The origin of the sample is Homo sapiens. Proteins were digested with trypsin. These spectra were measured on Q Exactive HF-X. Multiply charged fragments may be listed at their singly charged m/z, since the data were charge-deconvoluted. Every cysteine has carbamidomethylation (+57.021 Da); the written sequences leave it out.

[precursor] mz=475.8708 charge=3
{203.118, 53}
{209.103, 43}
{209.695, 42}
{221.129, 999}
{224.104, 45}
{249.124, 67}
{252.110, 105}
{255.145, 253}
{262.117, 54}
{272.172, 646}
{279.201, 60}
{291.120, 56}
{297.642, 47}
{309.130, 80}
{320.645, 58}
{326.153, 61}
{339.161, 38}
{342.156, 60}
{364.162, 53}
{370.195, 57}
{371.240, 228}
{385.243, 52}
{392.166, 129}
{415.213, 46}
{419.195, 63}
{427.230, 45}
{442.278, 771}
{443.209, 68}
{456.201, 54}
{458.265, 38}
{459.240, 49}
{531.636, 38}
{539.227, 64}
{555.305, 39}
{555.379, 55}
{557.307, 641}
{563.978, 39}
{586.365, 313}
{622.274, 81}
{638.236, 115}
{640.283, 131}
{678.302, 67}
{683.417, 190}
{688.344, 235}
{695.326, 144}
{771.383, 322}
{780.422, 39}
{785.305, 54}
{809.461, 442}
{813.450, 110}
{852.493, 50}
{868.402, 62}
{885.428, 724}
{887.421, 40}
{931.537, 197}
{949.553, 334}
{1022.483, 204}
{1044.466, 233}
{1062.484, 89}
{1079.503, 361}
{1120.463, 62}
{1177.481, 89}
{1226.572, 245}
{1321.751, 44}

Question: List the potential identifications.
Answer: TFGHNT(+79.97)MDAVPR, probability 0.99

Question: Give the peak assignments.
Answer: 272.172 [y2]; 371.240 [y3]; 442.278 [y4]; 557.307 [y5]; 688.344 [y6]; 1120.463 [y9]; 1177.481 [y10]; 249.124 [b2]; 443.209 [b4]; 255.145 [y2-NH3]; 771.383 [y7-H3PO4]; 885.428 [y8-H3PO4]; 1022.483 [y9-H3PO4]; 1079.503 [y10-H3PO4]; 1226.572 [y11-H3PO4]; 640.283 [b6-H3PO4]; 320.645 [b6-H3PO4++]; 221.129 [a2]; 415.213 [a4]; 252.110 [HN internal]; 309.130 [GHN internal]; 342.156 [FGH internal]; 456.201 [FGHN internal]